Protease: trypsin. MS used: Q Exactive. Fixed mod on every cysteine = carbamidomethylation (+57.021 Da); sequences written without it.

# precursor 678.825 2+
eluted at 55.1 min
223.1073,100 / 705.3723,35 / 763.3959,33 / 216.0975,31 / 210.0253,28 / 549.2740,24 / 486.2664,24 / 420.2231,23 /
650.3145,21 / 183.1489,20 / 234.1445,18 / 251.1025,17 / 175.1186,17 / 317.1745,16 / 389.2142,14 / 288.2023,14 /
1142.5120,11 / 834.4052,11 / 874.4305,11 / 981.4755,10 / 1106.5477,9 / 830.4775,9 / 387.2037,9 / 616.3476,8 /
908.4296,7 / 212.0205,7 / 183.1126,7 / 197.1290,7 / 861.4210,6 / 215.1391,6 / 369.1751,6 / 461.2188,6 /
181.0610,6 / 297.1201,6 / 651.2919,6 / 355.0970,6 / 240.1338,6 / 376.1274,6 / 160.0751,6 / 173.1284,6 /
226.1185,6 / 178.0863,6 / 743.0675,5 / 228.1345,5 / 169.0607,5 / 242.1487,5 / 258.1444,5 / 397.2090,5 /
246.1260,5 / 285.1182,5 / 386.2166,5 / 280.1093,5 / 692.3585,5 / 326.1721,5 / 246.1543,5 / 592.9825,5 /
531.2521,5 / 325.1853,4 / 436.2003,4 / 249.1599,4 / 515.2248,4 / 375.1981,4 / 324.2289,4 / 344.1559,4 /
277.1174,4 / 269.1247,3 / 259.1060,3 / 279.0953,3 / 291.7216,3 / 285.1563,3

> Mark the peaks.
234.1445: y2+ +SK, 420.2231: y3+ +W, 650.3145: y5+ +TE, 763.3959: y6+ +L, 1106.5477: y9+ +SQQ, 251.1025: b2+ +SY, 531.2521: y4-H2O+, 874.4305: y7-NH3+, 223.1073: a2+, 344.1559: SQQ internal

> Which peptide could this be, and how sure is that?
SYSQQLTEWSK, 99%

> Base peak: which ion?
m/z 223.1073 is a2+: the first 2 residues (SY), charge 1+, minus CO.

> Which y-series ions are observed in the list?
y2, y3, y5, y6 and y9.

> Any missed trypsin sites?
Missed sites: 0.